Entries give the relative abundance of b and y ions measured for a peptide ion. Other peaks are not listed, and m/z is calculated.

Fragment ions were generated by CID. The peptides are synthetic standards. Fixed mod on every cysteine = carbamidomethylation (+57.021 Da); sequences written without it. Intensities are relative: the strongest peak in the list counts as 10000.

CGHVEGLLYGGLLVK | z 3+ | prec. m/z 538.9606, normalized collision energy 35
* 866.419 (5400) = b8
* 862.540 (1000) = y8
* 753.335 (5200) = b7
* 749.456 (10000) = y7
* 734.884 (5200) = b14^2+
* 699.411 (300) = y13^2+
* 685.350 (2400) = b13^2+
* 640.251 (300) = b6
* 628.808 (1100) = b12^2+
* 586.392 (9600) = y6
* 583.229 (300) = b5
* 572.266 (200) = b11^2+
* 529.371 (2800) = y5
* 515.245 (6602) = b9^2+
* 488.315 (300) = y9^2+
* 472.349 (300) = y4
* 454.187 (300) = b4
* 433.713 (6499) = b8^2+
* 431.773 (2300) = y8^2+
* 377.171 (1600) = b7^2+
* 375.231 (9199) = y7^2+
* 359.265 (400) = y3
* 355.118 (200) = b3
* 293.700 (200) = y6^2+
* 246.181 (400) = y2
* 227.597 (300) = b4^2+

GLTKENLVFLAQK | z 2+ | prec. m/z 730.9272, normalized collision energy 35
* 1314.742 (1200) = b12
* 1290.742 (200) = y11
* 1189.694 (800) = y10
* 1186.683 (1700) = b11
* 1115.646 (3000) = b10
* 1002.562 (2500) = b9
* 855.493 (5200) = b8
* 818.513 (4199) = y7
* 756.425 (2000) = b7
* 705.429 (4900) = y6
* 657.874 (500) = b12^2+
* 645.874 (7100) = y11^2+
* 643.341 (2000) = b6
* 606.361 (10000) = y5
* 595.351 (2700) = y10^2+
* 593.845 (100) = b11^2+
* 558.327 (200) = b10^2+
* 531.303 (100) = y9^2+
* 529.298 (200) = b5
* 501.785 (100) = b9^2+
* 459.293 (3301) = y4
* 400.255 (100) = b4
* 346.208 (3201) = y3
* 275.171 (800) = y2
* 272.160 (300) = b3

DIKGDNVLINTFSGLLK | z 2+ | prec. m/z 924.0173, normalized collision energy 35
* 1700.922 (300) = b16
* 1587.838 (400) = b15
* 1417.732 (200) = b13
* 1330.700 (500) = b12
* 1204.730 (2100) = y11
* 1183.632 (400) = b11
* 1105.662 (5200) = y10
* 1082.584 (500) = b10
* 992.578 (4199) = y9
* 968.541 (2800) = b9
* 879.493 (6401) = y8
* 866.504 (2500) = y16^2+
* 855.457 (1801) = b8
* 850.965 (200) = b16^2+
* 809.962 (10000) = y15^2+
* 794.422 (300) = b15^2+
* 765.451 (1200) = y7
* 742.373 (1899) = b7
* 737.880 (200) = b14^2+
* 665.854 (200) = b12^2+
* 664.403 (900) = y6
* 659.890 (100) = y12^2+
* 643.305 (700) = b6
* 592.320 (100) = b11^2+
* 529.262 (200) = b5
* 517.334 (900) = y5
* 430.302 (400) = y4
* 414.235 (100) = b4

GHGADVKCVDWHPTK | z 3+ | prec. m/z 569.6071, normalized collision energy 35
* 1170.572 (200) = y9
* 1042.477 (800) = y8
* 924.436 (300) = b9
* 882.447 (800) = y7
* 783.378 (1200) = y6
* 780.854 (700) = b14^2+
* 756.867 (10000) = y13^2+
* 730.330 (200) = b13^2+
* 728.356 (600) = y12^2+
* 692.838 (200) = y11^2+
* 681.804 (3301) = b12^2+
* 668.352 (3999) = y5
* 665.337 (1000) = b7
* 635.324 (7798) = y10^2+
* 613.275 (400) = b11^2+
* 585.790 (300) = y9^2+
* 537.242 (2200) = b6
* 521.742 (2000) = y8^2+
* 520.235 (2900) = b10^2+
* 482.272 (500) = y4
* 462.721 (700) = b9^2+
* 441.727 (700) = y7^2+
* 438.173 (3999) = b5
* 413.187 (600) = b8^2+
* 392.193 (200) = y6^2+
* 345.213 (2100) = y3
* 334.679 (300) = y5^2+
* 333.172 (100) = b7^2+
* 323.146 (300) = b4
* 252.109 (300) = b3
* 248.160 (400) = y2
* 195.088 (1700) = b2

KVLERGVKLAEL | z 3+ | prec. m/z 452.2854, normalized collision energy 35
* 782.488 (300) = b7
* 729.451 (100) = y7
* 683.420 (200) = b6
* 626.398 (400) = b5
* 613.877 (10000) = y11^2+
* 612.377 (2800) = b11^2+
* 573.361 (600) = y5
* 564.343 (6802) = y10^2+
* 547.856 (1300) = b10^2+
* 512.337 (400) = b9^2+
* 507.801 (900) = y9^2+
* 470.297 (100) = b4
* 443.279 (2000) = y8^2+
* 391.748 (400) = b7^2+
* 365.229 (100) = y7^2+
* 342.214 (100) = b6^2+
* 341.255 (300) = b3
* 332.182 (200) = y3
* 313.703 (200) = b5^2+
* 261.145 (100) = y2
* 132.102 (200) = y1

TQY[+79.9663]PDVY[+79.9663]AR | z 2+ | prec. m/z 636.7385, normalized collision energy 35
* 1098.358 (200) = b8
* 1043.364 (3501) = y7
* 1027.321 (100) = b7
* 800.334 (10000) = y6
* 784.291 (500) = b6
* 703.281 (600) = y5
* 685.223 (400) = b5
* 588.254 (1400) = y4
* 586.215 (400) = y8^2+
* 570.196 (100) = b4
* 522.185 (900) = y7^2+
* 489.186 (1000) = y3
* 473.143 (5298) = b3
* 400.671 (100) = y6^2+
* 246.156 (200) = y2
* 230.114 (1200) = b2

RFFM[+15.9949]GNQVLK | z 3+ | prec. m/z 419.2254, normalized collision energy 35
* 996.472 (435) = b8
* 897.404 (217) = b7
* 658.388 (4456) = y6
* 655.302 (217) = b5
* 601.367 (1087) = y5
* 598.281 (978) = b4
* 555.282 (10000) = b9^2+
* 550.284 (217) = y9^2+
* 498.740 (5435) = b8^2+
* 487.324 (1957) = y4
* 476.750 (1631) = y8^2+
* 451.245 (3696) = b3
* 449.205 (2065) = b7^2+
* 403.215 (1414) = y7^2+
* 385.176 (2174) = b6^2+
* 359.265 (1305) = y3
* 329.698 (652) = y6^2+
* 328.155 (761) = b5^2+
* 304.177 (761) = b2
* 301.187 (544) = y5^2+
* 299.644 (8262) = b4^2+
* 260.197 (2283) = y2
* 244.166 (435) = y4^2+
* 226.126 (217) = b3^2+
* 147.113 (2283) = y1
* 130.602 (870) = y2^2+

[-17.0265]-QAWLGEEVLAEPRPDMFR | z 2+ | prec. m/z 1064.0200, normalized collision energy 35
* 1952.921 (900) = b17
* 1805.853 (200) = b16
* 1674.812 (8198) = b15
* 1645.800 (100) = y14
* 1588.779 (200) = y13
* 1559.785 (300) = b14
* 1462.733 (1600) = b13
* 1459.736 (300) = y12
* 1330.694 (500) = y11
* 1306.631 (200) = b12
* 1231.625 (600) = y10
* 1209.579 (100) = b11
* 1118.541 (800) = y9
* 1080.536 (400) = b10
* 1047.504 (1000) = y8
* 1009.499 (1100) = b9
* 1008.504 (600) = y17^2+
* 976.964 (300) = b17^2+
* 972.985 (1200) = y16^2+
* 918.461 (10000) = y7
* 903.430 (300) = b16^2+
* 896.415 (2700) = b8
* 879.946 (800) = y15^2+
* 837.910 (600) = b15^2+
* 823.404 (1200) = y14^2+
* 821.409 (200) = y6
* 797.346 (3799) = b7
* 794.893 (400) = y13^2+
* 780.396 (500) = b14^2+
* 731.870 (300) = b13^2+
* 730.372 (2500) = y12^2+
* 668.304 (1899) = b6
* 665.308 (3701) = y5
* 616.316 (600) = y10^2+
* 568.255 (600) = y4
* 559.774 (400) = y9^2+
* 539.261 (1801) = b5
* 482.240 (2300) = b4
* 453.228 (6802) = y3
* 369.156 (1600) = b3
* 322.187 (200) = y2

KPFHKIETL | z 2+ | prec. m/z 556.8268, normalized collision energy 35
* 984.551 (4246) = y8
* 887.499 (3013) = y7
* 880.504 (2603) = b7
* 751.461 (1781) = b6
* 740.430 (4521) = y6
* 638.377 (1506) = b5
* 603.371 (1644) = y5
* 510.282 (1506) = b4
* 492.779 (8218) = y8^2+
* 491.279 (10000) = b8^2+
* 475.276 (548) = y4
* 444.253 (685) = y7^2+
* 440.756 (2192) = b7^2+
* 376.234 (411) = b6^2+
* 373.223 (685) = b3
* 370.719 (274) = y6^2+
* 362.192 (548) = y3
* 233.150 (2192) = y2
* 226.155 (1781) = b2

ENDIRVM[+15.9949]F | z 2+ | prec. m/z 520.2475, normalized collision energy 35
* 910.445 (200) = y7
* 874.409 (900) = b7
* 796.402 (1801) = y6
* 727.373 (900) = b6
* 681.375 (1500) = y5
* 628.305 (700) = b5
* 568.291 (10000) = y4
* 472.204 (600) = b4
* 455.726 (800) = y7^2+
* 437.708 (3999) = b7^2+
* 412.190 (4700) = y3
* 398.705 (400) = y6^2+
* 364.190 (200) = b6^2+
* 359.120 (500) = b3
* 341.191 (1899) = y5^2+
* 313.122 (5601) = y2
* 244.093 (400) = b2
* 166.086 (3201) = y1

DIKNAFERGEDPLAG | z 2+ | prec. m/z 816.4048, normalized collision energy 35
* 1275.596 (10000) = y12
* 1161.553 (1700) = y11
* 1160.569 (1801) = b10
* 1090.516 (1000) = y10
* 1031.527 (200) = b9
* 974.505 (600) = b8
* 943.448 (500) = y9
* 778.889 (7202) = b14^2+
* 758.891 (4500) = y14^2+
* 743.370 (3899) = b13^2+
* 702.349 (2100) = y13^2+
* 689.362 (200) = b6
* 686.828 (600) = b12^2+
* 658.304 (100) = y7
* 638.302 (1700) = y12^2+
* 580.788 (400) = b10^2+
* 542.293 (300) = b5
* 472.240 (400) = y5
* 471.256 (300) = b4
* 357.213 (3000) = y4

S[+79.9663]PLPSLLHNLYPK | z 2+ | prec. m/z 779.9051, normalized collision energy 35
* 1315.645 (2500) = b11
* 1181.668 (8501) = y10
* 1152.581 (800) = b10
* 1084.615 (200) = y9
* 1039.497 (100) = b9
* 997.583 (400) = y8
* 925.454 (300) = b8
* 884.499 (900) = y7
* 771.415 (5498) = y6
* 706.852 (100) = b12^2+
* 696.406 (7700) = y12^2+
* 658.326 (200) = b11^2+
* 647.880 (5698) = y11^2+
* 634.356 (800) = y5
* 591.338 (10000) = y10^2+
* 542.811 (100) = y9^2+
* 520.313 (200) = y4
* 499.295 (100) = y8^2+
* 407.229 (900) = y3
* 378.142 (1400) = b3
* 244.166 (1000) = y2